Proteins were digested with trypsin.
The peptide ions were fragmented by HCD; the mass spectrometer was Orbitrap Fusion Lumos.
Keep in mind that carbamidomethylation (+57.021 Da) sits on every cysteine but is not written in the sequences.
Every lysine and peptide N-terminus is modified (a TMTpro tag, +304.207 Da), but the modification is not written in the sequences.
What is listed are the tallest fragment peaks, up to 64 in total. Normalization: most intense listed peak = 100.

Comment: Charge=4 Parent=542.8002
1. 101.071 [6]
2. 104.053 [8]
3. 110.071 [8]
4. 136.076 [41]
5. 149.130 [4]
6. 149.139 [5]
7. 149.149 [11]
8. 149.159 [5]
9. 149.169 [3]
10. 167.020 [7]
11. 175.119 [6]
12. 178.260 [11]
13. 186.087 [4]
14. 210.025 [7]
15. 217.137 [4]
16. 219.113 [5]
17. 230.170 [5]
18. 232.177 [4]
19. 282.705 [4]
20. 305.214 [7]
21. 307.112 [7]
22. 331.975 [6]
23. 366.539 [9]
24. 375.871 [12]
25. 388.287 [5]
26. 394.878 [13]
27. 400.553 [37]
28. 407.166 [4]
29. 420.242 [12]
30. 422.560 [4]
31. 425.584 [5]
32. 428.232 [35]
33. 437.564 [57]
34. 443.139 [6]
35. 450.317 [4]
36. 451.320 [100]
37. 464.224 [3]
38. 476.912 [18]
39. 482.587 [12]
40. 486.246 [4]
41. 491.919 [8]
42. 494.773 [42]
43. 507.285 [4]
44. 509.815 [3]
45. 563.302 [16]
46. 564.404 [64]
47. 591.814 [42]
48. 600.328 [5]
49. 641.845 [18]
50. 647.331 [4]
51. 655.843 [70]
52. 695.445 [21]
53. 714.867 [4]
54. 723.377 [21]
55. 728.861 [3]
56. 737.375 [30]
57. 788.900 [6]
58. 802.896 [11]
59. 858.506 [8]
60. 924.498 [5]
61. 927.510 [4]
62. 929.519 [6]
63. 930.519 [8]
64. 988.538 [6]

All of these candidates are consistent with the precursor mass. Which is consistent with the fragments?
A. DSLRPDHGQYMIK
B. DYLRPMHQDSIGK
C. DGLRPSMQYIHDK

Answer A: DSLRPDHGQYMIK. Matched b and y ions by option: 17 for A, 2 for B and 3 for C.

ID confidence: confident, 99%
Labelled peaks: {"y1": 451.320, "y2": 564.404, "y2++": 282.705, "y3": 695.445, "y4": 858.506, "b1": 420.242, "b6": 988.538, "b6++": 494.773, "b7++": 563.302, "b7+++": 375.871, "b8++": 591.814, "b8+++": 394.878, "b9++": 655.843, "b9+++": 437.564, "b10++": 737.375, "b10+++": 491.919, "b11++": 802.896, "b9-NH3++": 647.331, "b10-NH3++": 728.861, "int. GQ": 186.087, "int. PDHG": 407.166, "Imm-Q": 101.071, "Imm-M": 104.053, "Imm-H": 110.071, "Imm-Y": 136.076, "whole tag": 305.214}